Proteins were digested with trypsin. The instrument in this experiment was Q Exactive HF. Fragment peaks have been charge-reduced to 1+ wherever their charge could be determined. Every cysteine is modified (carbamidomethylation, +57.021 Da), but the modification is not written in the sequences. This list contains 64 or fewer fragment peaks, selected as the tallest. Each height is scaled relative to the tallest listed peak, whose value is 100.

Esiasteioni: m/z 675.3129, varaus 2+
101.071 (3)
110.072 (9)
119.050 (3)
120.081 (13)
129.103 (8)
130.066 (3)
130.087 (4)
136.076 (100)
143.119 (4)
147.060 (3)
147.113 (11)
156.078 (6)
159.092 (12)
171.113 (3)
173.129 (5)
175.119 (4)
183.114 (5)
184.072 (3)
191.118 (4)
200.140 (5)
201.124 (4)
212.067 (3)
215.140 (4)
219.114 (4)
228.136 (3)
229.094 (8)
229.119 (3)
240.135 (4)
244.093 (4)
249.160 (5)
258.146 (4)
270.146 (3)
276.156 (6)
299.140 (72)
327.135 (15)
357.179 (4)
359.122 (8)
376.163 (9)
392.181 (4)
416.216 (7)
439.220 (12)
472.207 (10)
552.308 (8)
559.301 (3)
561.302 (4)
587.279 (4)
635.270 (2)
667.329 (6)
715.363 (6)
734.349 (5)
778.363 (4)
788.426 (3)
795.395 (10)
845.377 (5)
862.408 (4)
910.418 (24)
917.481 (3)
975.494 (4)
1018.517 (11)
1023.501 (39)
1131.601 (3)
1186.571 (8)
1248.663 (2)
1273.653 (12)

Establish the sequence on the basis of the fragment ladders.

Precursor at m/z 675.3129 and 2+, hence neutral mass 1348.611 Da.

Start at 19.018 (water plus a proton) and follow the y series from the C-terminus:
y1 147.113: +128.095 = K
y2 276.156: +129.043 = E
y3 439.220: +163.064 = Y
y4 552.308: +113.088 = L/I
y5 667.329: +115.021 = D
y6 795.395: +128.066 = Q
y7 910.418: +115.023 = D
y8 1023.501: +113.083 = L/I
y9 1186.571: +163.070 = Y
Last y ion to MH+: 163.05 = Y

The matched peptide is YYLDQDLYEK, calculated mass 1348.619 Da. The steps do not tell L from I, so the letters chosen there are not shown by the ladders.

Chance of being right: 0.90
What each peak is: 101.071 Q immonium, 129.103 y1-H2O, 130.087 y1-NH3, 136.076 Y immonium, 147.113 y1, 201.124 internal-LD-CO, 229.119 internal-LD, 244.093 internal-DQ, 258.146 y2-H2O, 276.156 y2, 299.140 a2, 327.135 b2, 357.179 internal-LDQ, 359.122 internal-DQD, 392.181 internal-YLD, 439.220 y3, 472.207 internal-LDQD, 552.308 y4, 667.329 y5, 778.363 y6-NH3, 795.395 y6, 910.418 y7, 1023.501 y8, 1186.571 y9